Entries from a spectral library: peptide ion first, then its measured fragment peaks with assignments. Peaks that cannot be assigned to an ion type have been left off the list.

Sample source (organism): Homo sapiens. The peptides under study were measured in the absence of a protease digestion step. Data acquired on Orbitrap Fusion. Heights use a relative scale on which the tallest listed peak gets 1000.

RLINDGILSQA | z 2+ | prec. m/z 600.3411
86.0957:181 <imm(L/I)>,101.0708:30 <imm(Q)>,173.1287:17 <int LS-CO>,200.1035:77 <y2-H2O>,200.1400:35 <int IN-CO>,201.0875:71 <y2-NH3>,201.1235:27 <int LS>,216.0984:203 <int SQ>
218.1139:98 <y2>,228.1344:16 <int IN>,253.1664:26 <b2-NH3>,270.1931:17 <b2>,288.1198:56 <y3-NH3>,305.1466:105 <y3>,383.2782:42 <b3>,418.2314:53 <y4>
491.7900:57 <b9 2+>,497.3200:32 <b4>,591.8336:32 <precursor-NH3 2+>,595.3228:57 <b5-NH3>,612.3486:197 <b5>,669.3706:348 <b6>,754.4594:313 <a7>,782.4544:715 <b7>
867.5444:170 <a8>,895.5392:730 <b8>,954.5751:80 <a9>,964.5636:154 <b9-H2O>,982.5708:352 <b9>,1092.6228:121 <b10-H2O>,1110.6306:214 <b10>,1199.6787:1000 <precursor>
Confidence: 99%